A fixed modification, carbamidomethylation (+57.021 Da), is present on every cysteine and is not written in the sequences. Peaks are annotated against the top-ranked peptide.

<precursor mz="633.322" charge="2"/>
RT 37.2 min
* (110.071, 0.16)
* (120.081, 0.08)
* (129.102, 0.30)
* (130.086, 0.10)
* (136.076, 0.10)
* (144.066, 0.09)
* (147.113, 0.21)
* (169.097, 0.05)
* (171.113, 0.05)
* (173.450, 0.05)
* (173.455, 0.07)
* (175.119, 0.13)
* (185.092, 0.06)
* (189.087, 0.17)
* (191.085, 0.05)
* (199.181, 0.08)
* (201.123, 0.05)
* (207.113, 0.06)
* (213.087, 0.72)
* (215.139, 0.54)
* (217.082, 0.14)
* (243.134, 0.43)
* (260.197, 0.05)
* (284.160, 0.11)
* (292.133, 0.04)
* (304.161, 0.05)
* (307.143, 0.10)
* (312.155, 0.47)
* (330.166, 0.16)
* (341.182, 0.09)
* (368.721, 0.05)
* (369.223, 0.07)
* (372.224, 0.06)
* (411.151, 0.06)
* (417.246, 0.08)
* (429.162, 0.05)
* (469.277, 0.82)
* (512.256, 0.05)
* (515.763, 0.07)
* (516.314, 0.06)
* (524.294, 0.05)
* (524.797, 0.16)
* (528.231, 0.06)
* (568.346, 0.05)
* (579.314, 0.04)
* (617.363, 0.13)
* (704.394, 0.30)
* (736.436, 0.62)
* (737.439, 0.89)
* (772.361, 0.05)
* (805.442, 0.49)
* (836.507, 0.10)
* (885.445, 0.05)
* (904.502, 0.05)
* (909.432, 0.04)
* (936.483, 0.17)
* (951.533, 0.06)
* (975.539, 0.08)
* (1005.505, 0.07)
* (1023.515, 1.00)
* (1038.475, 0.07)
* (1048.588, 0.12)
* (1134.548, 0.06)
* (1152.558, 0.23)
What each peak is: y1 = 175.119, y2 = 304.161, y3 = 417.246, y4 = 516.314, y5 = 617.363, y6 = 704.394, y7 = 805.442, y8 = 936.483, y9 = 1023.515, y9^2 = 512.256, y10 = 1152.558, b2 = 243.134, b3 = 330.166, y9-18 = 1005.505, y10-18 = 1134.548, b3-18 = 312.155, a2 = 215.139
Top candidate: IESMTSTVIER
Certainty: high
Modifications: none | Theoretical neutral mass: 1264.6333 Da | Share of listed intensity explained: 40% | Cleavages seen: 10 of 10 | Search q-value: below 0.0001 | Source protein: Aspartate:alanine exchanger (AAEx) family protein (SMUL_0046, A0AA86DWX4) | Location: 208-218
Looks chimeric with: DTPDVPAVPPQK (2+, m/z 632.33): y1 = 147.113, b2 = 217.082, y3 = 372.224, b4 = 429.162, y4 = 469.277, b5 = 528.231, y5 = 568.346, y7 = 736.436

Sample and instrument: The study covers Sulfurospirillum multivorans and Sulfurospirillum cavolei NBRC 109482. Proteins were subjected to digestion with trypsin. These are HCD spectra acquired on Orbitrap Fusion.